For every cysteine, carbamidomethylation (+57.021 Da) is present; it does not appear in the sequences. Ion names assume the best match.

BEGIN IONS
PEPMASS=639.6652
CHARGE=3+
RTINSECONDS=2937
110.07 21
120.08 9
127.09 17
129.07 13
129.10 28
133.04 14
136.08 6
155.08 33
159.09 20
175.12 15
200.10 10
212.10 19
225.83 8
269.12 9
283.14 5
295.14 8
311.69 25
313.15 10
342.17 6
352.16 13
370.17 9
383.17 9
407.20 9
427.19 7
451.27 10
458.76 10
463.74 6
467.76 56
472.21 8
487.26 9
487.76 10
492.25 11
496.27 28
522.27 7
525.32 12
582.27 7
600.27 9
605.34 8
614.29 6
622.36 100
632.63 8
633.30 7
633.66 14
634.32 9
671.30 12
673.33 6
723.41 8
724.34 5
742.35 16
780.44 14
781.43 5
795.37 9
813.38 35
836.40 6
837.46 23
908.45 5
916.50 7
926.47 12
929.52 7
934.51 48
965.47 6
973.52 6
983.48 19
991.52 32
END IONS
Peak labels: int. GP-28 (127.09) | b2 (129.07) | int. GP (155.08) | y1 (175.12) | b3 (200.10) | int. GPG (212.10) | b4-18 (269.12) | y6^2 (311.69) | int. PGGT (313.15) | b6-18 (383.17) | y4-17 (451.27) | y10-18^2 (458.76) | y10^2 (467.76) | b7 (472.21) | y11-18^2 (487.26) | y11-17^2 (487.76) | y11^2 (496.27) | y5 (525.32) | b9-18 (582.27) | b9 (600.27) | y6-17 (605.34) | y6 (622.36) | p-18^3 (633.66) | b10 (671.30) | y7 (723.41) | b11-18 (724.34) | b11 (742.35) | y8 (780.44) | b12-18 (795.37) | b12 (813.38) | y9 (837.46) | b13-18 (908.45) | y10-18 (916.50) | b13 (926.47) | y10 (934.51) | b14-18 (965.47) | y11-18 (973.52) | b14 (983.48) | y11 (991.52)
Assignment: AGASGGAGAAAALGPGGTPGPPVR [0.99]
Mods: none
Backbone bonds with an ion: 15 of 23
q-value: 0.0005
Protein match: SWI/SNF-related matrix-associated actin-dependent regulator of chromatin subfamily D member 1 (SMARCD1, Q96GM5)
Taxon: Homo sapiens

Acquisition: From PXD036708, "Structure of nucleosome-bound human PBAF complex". The sample was sourced from Homo sapiens. The sample: strain: Expi293F; material: purified recombinant PBAF complex bound to acetylated nucleosome; treatment: DSS cross-linking with ADP-BeF3. Enzyme: trypsin. The fragmentation method was HCD, and the measurements were made on Q Exactive.